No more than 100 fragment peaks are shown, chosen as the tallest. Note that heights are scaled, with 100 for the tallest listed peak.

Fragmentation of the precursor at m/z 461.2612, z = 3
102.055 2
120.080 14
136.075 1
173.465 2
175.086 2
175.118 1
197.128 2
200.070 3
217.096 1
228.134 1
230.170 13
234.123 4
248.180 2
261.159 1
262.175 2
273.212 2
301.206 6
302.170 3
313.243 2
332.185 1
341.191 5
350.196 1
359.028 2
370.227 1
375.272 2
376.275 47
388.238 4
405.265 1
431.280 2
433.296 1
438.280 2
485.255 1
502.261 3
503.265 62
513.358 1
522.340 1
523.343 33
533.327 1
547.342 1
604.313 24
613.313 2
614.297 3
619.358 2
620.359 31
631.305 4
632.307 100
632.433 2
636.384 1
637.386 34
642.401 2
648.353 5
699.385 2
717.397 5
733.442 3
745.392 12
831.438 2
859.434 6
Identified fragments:
  376.275 y1
  523.343 y2
  262.175 y2++
  637.386 y3
  332.185 y6+++
  301.206 b1
  388.238 b2
  503.265 b3
  632.307 b4
  745.392 b5
  859.434 b6
  620.359 y3-NH3
  733.442 y4-NH3
  370.227 b2-H2O
  485.255 b3-H2O
  614.297 b4-H2O
  273.212 a1
  604.313 a4
  717.397 a5
  831.438 a6
  228.134 internal-IN
  102.055 E immonium
  120.080 F immonium
  230.170 tag ion
Leading candidate: (tmt)-ASDEINFK(tmt)
Match probability: 0.99
Calculated monoisotopic mass: 1380.7655 Da
Protein: Phosphoribosylformylglycinamidine synthase (CTHT_0031290, G0S4K1)
Residues: 979-986
Protein's organism: Chaetomium thermophilum
Neutral mass: 1380.762 Da

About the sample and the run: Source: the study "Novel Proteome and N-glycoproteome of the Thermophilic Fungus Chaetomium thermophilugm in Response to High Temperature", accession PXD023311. The biological source of the sample is Thermochaetoides thermophila. Recorded for this sample: strain: CGMCC 3.17990; material: mycelium; medium: CCM medium; time: 3 days growth; temperature: 30, 50 and 55 °C mixed in one TMT set; fraction: 13. The protease here was trypsin. Spectra were recorded on Q Exactive Plus using HCD fragmentation.